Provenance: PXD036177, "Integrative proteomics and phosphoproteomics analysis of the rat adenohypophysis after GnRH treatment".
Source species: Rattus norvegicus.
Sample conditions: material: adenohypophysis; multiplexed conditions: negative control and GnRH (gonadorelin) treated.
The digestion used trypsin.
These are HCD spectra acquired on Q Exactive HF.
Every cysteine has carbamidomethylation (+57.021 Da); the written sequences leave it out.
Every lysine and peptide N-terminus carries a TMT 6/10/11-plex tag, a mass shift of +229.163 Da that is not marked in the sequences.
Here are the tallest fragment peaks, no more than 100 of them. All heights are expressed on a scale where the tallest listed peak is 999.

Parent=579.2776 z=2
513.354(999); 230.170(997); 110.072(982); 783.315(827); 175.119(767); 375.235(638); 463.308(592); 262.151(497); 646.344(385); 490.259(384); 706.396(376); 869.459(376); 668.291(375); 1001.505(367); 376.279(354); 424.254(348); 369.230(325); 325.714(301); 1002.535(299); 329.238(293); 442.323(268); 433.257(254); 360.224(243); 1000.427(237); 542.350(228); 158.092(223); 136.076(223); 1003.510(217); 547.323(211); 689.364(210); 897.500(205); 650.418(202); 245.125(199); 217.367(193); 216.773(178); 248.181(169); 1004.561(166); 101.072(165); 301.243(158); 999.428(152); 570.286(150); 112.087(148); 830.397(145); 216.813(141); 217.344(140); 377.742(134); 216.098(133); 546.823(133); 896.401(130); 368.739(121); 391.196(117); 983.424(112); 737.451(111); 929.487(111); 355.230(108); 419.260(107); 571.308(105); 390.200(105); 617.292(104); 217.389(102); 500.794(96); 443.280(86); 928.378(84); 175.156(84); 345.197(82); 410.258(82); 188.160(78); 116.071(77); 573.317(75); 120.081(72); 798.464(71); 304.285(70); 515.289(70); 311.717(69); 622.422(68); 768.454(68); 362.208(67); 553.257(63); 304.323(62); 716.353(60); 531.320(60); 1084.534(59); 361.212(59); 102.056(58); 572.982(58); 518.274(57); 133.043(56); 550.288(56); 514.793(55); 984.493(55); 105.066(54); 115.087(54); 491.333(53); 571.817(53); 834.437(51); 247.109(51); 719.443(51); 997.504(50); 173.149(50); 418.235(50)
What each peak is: {"175.119": "y1 +R", "262.151": "y2 +S", "375.235": "y3 +L", "490.259": "y4 +D", "390.200": "b1 +C", "553.257": "b2 +Y", "668.291": "b3 +D", "783.315": "b4 +D", "896.401": "b5 +L", "983.424": "b6 +S", "158.092": "y1-NH3", "245.125": "y2-NH3", "362.208": "a1", "112.087": "R-NH3 immonium", "133.043": "C(cam) immonium", "136.076": "Y immonium", "230.170": "tag ion"}
Peptide matches:
- CYDDLSR (prob. 99%)
Molecular formula: C45[13C]4H77N12[15N]O17S; Theoretical neutral mass: 1156.5386 Da; Matched intensity: 30%; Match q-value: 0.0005
Further peaks fit a co-eluting peptide: VNVPEESR, 2+, precursor 579.82. Ions: b2 443.280, b3 542.350, y5 617.292, y6 716.353, y7 830.397